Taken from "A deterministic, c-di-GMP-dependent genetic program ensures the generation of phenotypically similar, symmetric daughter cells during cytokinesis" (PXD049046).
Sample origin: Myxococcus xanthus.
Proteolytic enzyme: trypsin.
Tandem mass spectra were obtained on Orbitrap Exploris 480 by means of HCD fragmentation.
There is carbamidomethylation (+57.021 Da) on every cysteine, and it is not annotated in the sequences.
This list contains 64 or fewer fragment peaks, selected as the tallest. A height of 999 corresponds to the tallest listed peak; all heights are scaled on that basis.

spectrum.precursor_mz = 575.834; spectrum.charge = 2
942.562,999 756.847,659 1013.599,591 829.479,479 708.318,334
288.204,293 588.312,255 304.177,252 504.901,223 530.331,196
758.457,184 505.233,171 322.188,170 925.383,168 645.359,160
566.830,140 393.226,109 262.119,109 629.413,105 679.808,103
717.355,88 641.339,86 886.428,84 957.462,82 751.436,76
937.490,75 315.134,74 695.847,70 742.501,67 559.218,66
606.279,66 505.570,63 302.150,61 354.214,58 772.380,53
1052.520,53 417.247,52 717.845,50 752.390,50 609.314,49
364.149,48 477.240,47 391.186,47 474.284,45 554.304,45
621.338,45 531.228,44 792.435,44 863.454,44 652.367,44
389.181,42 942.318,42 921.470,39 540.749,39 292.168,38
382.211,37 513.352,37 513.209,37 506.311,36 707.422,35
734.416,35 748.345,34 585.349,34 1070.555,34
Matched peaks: 288.204 is y(2) +LR; 417.247 is y(3) +E; 530.331 is y(4) +L; 645.359 is y(5) +D; 829.479 is y(7) +AL; 942.562 is y(8) +L; 1013.599 is y(9) +A; 322.188 is b(3) +HAL; 393.226 is b(4) +A; 506.311 is b(5) +L; 621.338 is b(6) +D; 734.416 is b(7) +L; 304.177 is b(3)-H2O; 566.830 is prec-H2O++
Peptide call: HALALDLELR
Assignment confidence: 99%
Competing matches: n/a
Mods: none
Calculated mass: 1149.6506 Da
Share of listed intensity explained: 44%
Source protein: TIGR02270 family protein (MXAN_7137, Q1CWH3)
Position in protein: 394-403
Stretches of unproven order: L9-R10